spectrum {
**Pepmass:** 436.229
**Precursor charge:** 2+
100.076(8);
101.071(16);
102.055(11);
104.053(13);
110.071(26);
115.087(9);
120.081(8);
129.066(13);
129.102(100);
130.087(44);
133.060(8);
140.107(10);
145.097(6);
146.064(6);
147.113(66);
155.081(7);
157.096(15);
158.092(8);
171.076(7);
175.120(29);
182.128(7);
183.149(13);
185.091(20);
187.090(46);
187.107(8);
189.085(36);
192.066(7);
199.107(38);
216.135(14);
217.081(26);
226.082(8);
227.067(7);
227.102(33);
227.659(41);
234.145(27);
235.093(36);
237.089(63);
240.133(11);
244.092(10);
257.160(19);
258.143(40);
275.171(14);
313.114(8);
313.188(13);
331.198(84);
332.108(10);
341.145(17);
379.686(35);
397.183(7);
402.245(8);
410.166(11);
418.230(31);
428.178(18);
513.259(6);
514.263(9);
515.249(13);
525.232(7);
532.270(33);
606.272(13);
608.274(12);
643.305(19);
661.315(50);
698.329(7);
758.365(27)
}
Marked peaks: y1-H2O 129.102 | y3 331.198 | y1 147.113 | y6 661.315 | y1-NH3 130.087 | y7^2 379.686 | y5 532.270 | y4 418.230 | y7 758.365 | y2 234.145 | y6-H2O 643.305 | int. PENS 428.178 | int. PEN 341.145 | y2-H2O 216.135 | y3-H2O 313.188 | a2 183.149 | y5-NH3 515.249 | Imm-E 102.055 | y5-H2O 514.263 | int. PENSP 525.232
Candidate peptides: {"LPENSPSK": "99%"}
Calculated monoisotopic mass: 870.4447 Da | Backbone bonds with an ion: 7 of 7 | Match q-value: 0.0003 | From protein: ERO1-like protein beta (ERO1B, Q86YB8) | Taxon: Homo sapiens | Neutral mass: 870.443 Da

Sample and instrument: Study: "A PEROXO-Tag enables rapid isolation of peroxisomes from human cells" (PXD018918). Taxon: Homo sapiens. The digesting enzyme was trypsin. The spectra were recorded on Q Exactive HF-X.